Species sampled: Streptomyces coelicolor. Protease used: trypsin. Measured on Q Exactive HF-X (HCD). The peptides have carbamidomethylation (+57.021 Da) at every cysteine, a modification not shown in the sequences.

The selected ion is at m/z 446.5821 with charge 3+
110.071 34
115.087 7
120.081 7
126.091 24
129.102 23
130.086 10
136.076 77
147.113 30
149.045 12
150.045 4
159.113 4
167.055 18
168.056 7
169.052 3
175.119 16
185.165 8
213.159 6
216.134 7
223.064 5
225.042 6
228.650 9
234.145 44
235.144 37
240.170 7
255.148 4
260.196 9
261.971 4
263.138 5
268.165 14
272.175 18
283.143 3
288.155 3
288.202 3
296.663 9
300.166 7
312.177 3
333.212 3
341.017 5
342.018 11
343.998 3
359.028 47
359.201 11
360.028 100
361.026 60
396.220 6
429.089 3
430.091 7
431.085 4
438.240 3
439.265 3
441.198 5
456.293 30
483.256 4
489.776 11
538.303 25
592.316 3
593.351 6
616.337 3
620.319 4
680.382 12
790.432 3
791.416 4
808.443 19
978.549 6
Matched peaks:
* 175.12 = y1 +R
* 288.20 = y2 +L
* 456.29 = y4 +PA
* 228.65 = y4^2
* 593.35 = y5 +H
* 680.38 = y6 +S
* 808.44 = y7 +Q
* 978.55 = y8 +K[Acetyl]
* 489.78 = y8^2
* 538.30 = y9^2 +P
* 263.14 = b2 +VY
* 439.27 = y4-NH3
* 790.43 = y7-H2O
* 791.42 = y7-NH3
* 235.14 = a2
* 396.22 = int PK[Acetyl]Q
* 483.26 = int PK[Acetyl]QS
* 110.07 = Imm-H
* 126.09 = Imm-K(ac)-NH3
* 136.08 = Imm-Y
What it could be:
#1 VYPK[Acetyl]QSHPALR [0.99]
Mods: acetylation on K4
Formula: C61H96N18O16
Monoisotopic mass: 1336.7252 Da
Mass error: -0.5 ppm
Explained intensity: 38%
Backbone bonds with an ion: 8 of 10
Taxon: Streptomyces coelicolor